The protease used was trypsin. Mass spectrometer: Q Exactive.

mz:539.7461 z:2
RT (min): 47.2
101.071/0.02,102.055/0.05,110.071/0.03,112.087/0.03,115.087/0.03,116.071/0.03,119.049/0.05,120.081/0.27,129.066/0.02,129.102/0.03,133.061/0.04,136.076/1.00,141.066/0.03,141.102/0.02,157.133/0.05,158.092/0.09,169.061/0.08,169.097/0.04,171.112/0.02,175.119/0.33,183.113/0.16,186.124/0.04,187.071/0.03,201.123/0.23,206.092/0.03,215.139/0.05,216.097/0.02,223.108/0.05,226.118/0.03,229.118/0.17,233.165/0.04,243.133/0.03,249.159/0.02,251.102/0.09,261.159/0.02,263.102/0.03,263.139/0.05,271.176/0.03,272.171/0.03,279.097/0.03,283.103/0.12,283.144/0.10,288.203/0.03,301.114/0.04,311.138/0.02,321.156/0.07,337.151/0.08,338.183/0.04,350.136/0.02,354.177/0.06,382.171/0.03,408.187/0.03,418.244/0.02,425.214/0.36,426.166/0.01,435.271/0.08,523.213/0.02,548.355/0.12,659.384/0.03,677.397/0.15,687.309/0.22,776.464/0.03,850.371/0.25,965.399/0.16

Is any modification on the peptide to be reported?
No modifications to list.

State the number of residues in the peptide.
8 residues long.

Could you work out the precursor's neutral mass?
1077.478 Da = 2 × (m/z − 1.00728).

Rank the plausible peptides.
1. LDYFDSYR	secure, 99%

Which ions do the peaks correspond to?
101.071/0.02 [?],102.055/0.05 [?],110.071/0.03 [?],112.087/0.03 [imm(R-NH3)],115.087/0.03 [?],116.071/0.03 [?],119.049/0.05 [?],120.081/0.27 [imm(F)],129.066/0.02 [?],129.102/0.03 [?],133.061/0.04 [?],136.076/1.00 [imm(Y)],141.066/0.03 [?],141.102/0.02 [?],157.133/0.05 [?],158.092/0.09 [y1-NH3],169.061/0.08 [?],169.097/0.04 [?],171.112/0.02 [?],175.119/0.33 [y1],183.113/0.16 [?],186.124/0.04 [?],187.071/0.03 [?],201.123/0.23 [a2],206.092/0.03 [?],215.139/0.05 [?],216.097/0.02 [?],223.108/0.05 [internal-SY-CO],226.118/0.03 [?],229.118/0.17 [b2],233.165/0.04 [?],243.133/0.03 [?],249.159/0.02 [?],251.102/0.09 [internal-SY],261.159/0.02 [?],263.102/0.03 [internal-FD],263.139/0.05 [?],271.176/0.03 [?],272.171/0.03 [?],279.097/0.03 [internal-DY],283.103/0.12 [?],283.144/0.10 [internal-YF-CO],288.203/0.03 [?],301.114/0.04 [?],311.138/0.02 [internal-YF],321.156/0.07 [y2-NH3],337.151/0.08 [?],338.183/0.04 [y2],350.136/0.02 [internal-FDS],354.177/0.06 [?],382.171/0.03 [?],408.187/0.03 [y3-NH3],418.244/0.02 [?],425.214/0.36 [y3],426.166/0.01 [internal-DYF],435.271/0.08 [?],523.213/0.02 [y4-NH3],548.355/0.12 [?],659.384/0.03 [?],677.397/0.15 [?],687.309/0.22 [y5],776.464/0.03 [?],850.371/0.25 [y6],965.399/0.16 [y7]

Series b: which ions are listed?
b2.

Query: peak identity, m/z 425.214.
For m/z 425.214, the assignment is y3: the last 3 residues (SYR), charge 1+.

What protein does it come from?
6-phosphogluconate dehydrogenase, decarboxylating (gnd, P21577), residues 429 to 436; the same sequence is also encoded elsewhere (other genes: 1).

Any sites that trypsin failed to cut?
There are none.